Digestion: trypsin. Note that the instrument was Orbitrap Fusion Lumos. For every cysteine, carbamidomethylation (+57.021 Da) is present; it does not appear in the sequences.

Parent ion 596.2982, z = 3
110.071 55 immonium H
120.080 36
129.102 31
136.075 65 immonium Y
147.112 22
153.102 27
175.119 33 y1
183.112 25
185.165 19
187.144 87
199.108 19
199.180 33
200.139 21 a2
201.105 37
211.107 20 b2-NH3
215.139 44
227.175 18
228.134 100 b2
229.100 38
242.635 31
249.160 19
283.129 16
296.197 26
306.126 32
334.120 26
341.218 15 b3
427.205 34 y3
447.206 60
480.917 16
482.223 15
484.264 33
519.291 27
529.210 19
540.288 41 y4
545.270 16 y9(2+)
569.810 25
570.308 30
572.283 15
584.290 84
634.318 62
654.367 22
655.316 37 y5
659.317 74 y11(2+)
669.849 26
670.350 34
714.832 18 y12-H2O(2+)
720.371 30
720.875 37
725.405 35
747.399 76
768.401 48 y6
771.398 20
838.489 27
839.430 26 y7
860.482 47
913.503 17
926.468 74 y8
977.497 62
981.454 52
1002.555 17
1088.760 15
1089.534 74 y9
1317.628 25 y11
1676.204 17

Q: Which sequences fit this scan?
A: LNIEPMYSALDIHDR
Match confidence: high, 99%

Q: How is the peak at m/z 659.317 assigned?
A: The ion observed at m/z 659.317 is y11(2+). It represents the last 11 residues (PMYSALDIHDR), charge 2+.